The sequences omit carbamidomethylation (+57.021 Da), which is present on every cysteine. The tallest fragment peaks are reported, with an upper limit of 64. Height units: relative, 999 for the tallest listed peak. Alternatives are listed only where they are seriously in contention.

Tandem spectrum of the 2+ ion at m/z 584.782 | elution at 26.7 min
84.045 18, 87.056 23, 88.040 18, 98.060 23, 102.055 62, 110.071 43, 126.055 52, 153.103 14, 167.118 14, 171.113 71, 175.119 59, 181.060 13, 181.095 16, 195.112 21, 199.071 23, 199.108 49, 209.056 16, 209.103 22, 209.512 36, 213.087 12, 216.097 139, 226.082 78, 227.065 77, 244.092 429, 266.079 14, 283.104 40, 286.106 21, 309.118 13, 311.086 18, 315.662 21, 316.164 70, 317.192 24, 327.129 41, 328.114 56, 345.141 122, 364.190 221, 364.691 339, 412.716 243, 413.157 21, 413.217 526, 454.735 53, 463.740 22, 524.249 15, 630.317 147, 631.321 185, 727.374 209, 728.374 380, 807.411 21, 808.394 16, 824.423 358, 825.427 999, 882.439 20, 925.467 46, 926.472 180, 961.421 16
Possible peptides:
- NETPPPSEAAR [99%]
PTMs: none
Calculated mass: 1167.5520 Da
Intensity explained: 44%
Backbone bonds with an ion: 6 of 10
Source protein: Uncharacterized protein (RAM_00205, A0A9R0NQ32)
Location: 55-65
Measured neutral mass: 1167.549 Da
Specificity: one end was not made by the enzyme
Stretches of unproven order: N1-E2, P6-E8
Explained peaks:
84.045 18 E-H2O immonium, 87.056 23 a1, 88.040 18 ?, 98.060 23 ?, 102.055 62 E immonium, 110.071 43 ?, 126.055 52 ?, 153.103 14 ?, 167.118 14 internal PP-CO, 171.113 71 internal TP-CO, 175.119 59 y1, 181.060 13 ?, 181.095 16 internal TP-H2O, 195.112 21 internal PP, 199.071 23 ?, 199.108 49 internal TP, 209.056 16 ?, 209.103 22 ?, 209.512 36 ?, 213.087 12 ?, 216.097 139 a2, 226.082 78 b2-H2O, 227.065 77 b2-NH3, 244.092 429 b2, 266.079 14 ?, 283.104 40 ?, 286.106 21 ?, 309.118 13 ?, 311.086 18 ?, 315.662 21 y6^2+, 316.164 70 ?, 317.192 24 y3, 327.129 41 b3-H2O, 328.114 56 b3-NH3, 345.141 122 b3, 364.190 221 y7^2+, 364.691 339 ?, 412.716 243 y8^2+, 413.157 21 ?, 413.217 526 ?, 454.735 53 ?, 463.740 22 ?, 524.249 15 ?, 630.317 147 y6, 631.321 185 ?, 727.374 209 y7, 728.374 380 ?, 807.411 21 ?, 808.394 16 ?, 824.423 358 y8, 825.427 999 ?, 882.439 20 ?, 925.467 46 y9, 926.472 180 ?, 961.421 16 ?

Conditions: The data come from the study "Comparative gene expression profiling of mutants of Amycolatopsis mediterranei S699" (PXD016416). Organism of origin: Amycolatopsis mediterranei S699. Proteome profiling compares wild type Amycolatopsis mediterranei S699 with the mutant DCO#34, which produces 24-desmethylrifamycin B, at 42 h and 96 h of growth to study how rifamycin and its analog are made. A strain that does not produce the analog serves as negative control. The sample: material: cells. Digestion was done with trypsin. Spectra were acquired on Q Exactive.